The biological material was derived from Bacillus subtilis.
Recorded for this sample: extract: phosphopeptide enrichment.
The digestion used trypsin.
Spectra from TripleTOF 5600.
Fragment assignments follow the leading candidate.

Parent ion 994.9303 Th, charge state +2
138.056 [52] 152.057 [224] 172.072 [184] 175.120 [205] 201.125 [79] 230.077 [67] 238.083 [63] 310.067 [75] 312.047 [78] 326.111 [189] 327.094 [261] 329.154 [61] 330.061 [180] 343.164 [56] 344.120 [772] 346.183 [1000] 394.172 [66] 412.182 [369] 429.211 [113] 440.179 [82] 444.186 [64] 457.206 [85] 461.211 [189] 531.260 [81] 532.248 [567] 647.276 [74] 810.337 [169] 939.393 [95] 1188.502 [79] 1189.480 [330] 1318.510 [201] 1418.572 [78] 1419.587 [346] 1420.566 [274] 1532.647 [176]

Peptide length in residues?
Residues: 18.

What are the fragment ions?
y1 +R	175.120
y3 +GN	346.183
y4 +N[+0.9840]	461.211
y5 +A	532.248
y6 +D	647.276
y7 +Y	810.337
y8 +E	939.393
y10 +SY	1189.480
y11 +E	1318.510
y13 +LT	1532.647
b2 +NG	172.072
b4 +GD	344.120
b5 +I	457.206
y3-NH3	329.154
y4-NH3	444.186
b4-H2O	326.111
b4-NH3	327.094
b5-NH3	440.179
a5	429.211
int(GGD)	230.077
int(GGDI)	343.164

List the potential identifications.
NGGDILTESYEYDAN[+0.9840]GNR
Est. probability: 98%
Alternatives: none close

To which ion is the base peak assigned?
The m/z 346.183 peak is y3, meaning the last 3 residues (GNR), charge 1+.

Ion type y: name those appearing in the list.
y1, y3, y4, y5, y6, y7, y8, y10, y11 and y13.

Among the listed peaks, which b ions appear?
b2, b4 and b5.